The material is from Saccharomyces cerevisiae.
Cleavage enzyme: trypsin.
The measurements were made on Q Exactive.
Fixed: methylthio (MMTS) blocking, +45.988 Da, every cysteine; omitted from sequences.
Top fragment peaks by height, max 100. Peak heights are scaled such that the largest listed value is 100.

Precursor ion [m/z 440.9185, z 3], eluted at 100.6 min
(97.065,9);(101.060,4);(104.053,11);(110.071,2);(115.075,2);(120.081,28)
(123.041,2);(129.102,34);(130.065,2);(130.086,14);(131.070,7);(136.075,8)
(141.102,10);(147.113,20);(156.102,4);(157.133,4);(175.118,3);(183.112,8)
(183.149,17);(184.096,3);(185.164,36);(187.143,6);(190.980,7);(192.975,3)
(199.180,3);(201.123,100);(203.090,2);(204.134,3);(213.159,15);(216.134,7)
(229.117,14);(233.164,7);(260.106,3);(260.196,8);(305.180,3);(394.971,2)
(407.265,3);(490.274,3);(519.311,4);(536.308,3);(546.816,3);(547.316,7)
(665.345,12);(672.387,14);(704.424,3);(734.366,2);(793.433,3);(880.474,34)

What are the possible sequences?
DILVSKEEFLK
Conf.: confident, 99%

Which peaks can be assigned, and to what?
120.081 (F immonium) | 129.102 (y1-18) | 130.086 (y1-17) | 147.113 (y1) | 185.164 (int LV-28) | 201.123 (a2) | 204.134 (y3(2+)) | 213.159 (int LV) | 216.134 (int SK) | 229.117 (b2) | 260.196 (y2) | 407.265 (y3) | 490.274 (y8(2+)) | 536.308 (y4) | 546.816 (y9(2+)) | 665.345 (y5) | 793.433 (y6) | 880.474 (y7)

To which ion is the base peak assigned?
The peak at m/z 201.123 is a2: the first 2 residues (DI), charge 1+, minus CO.

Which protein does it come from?
Inhibitory regulator protein IRA1 (IRA1, P18963), residues 1907 to 1917.

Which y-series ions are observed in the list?
y1, y2, y3, y4, y5, y6, y7, y8 and y9.